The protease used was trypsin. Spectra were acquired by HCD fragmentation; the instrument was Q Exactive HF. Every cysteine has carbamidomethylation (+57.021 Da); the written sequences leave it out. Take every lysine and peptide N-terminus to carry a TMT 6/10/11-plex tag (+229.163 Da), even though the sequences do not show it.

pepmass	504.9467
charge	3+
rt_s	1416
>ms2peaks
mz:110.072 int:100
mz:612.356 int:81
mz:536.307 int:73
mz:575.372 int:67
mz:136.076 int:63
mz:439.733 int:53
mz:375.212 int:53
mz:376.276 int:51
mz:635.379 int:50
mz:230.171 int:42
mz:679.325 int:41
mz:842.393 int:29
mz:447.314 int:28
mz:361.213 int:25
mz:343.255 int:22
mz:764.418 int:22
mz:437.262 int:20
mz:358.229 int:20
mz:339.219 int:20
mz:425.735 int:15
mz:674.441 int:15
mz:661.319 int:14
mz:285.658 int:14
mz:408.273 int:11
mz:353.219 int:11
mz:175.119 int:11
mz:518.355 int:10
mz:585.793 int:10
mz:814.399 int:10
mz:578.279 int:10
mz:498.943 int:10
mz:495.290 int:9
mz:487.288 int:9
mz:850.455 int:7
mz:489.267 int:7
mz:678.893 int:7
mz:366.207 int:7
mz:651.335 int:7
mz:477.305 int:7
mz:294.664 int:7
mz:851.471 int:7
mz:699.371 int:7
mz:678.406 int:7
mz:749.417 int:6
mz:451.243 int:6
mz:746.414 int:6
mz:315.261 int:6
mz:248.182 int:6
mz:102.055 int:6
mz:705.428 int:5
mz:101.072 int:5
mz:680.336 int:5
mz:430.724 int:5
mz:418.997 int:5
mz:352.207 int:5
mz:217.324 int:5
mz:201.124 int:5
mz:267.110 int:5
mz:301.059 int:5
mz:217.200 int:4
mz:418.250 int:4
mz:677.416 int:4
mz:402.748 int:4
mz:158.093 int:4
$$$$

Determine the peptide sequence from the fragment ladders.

The neutral mass of the precursor (m/z 504.9467, 3+) is 1511.818 Da.

y series from the C-terminal end, starting value H2O + H+ (19.018):
y1 376.276: +357.258 = K(+229.16)
y2 536.307: +160.031 = C(+57.02)
y3 635.379: +99.072 = V
y4 764.418: +129.039 = E
Final y -> MH+: 748.41 = a gap, left open

The b-ion series, read from the N-terminus, with a start of 1.007 (one proton):
b1 343.255: +342.248 = L/I with the terminal +229.16
b 612.356: +269.101 = a gap, left open
b 749.417: +137.061 = H

Sequence with mass gaps: L<269.101>HEVCK. L stands for leucine or isoleucine, which have the same mass.

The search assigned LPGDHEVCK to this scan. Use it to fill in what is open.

269.101 Da is PGD, whose residues add up to 269.101.
Calculated mass 1511.817 Da; observed 1511.818 Da.

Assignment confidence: 99%
Matched peaks:
mz,ion
102.055,immonium E
110.072,immonium H
230.171,tag ion
267.110,int(HE)
315.261,a_1
343.255,b_1
366.207,b_5-H2O(2+)
375.212,b_5(2+)
376.276,y_1
430.724,b_6-H2O(2+)
439.733,b_6(2+)
451.243,y_5(2+)
489.267,b_7(2+)
498.943,precursor-H2O(3+)
536.307,y_2
585.793,y_8(2+)
612.356,b_4
635.379,y_3
746.414,y_4-H2O
749.417,b_5
764.418,y_4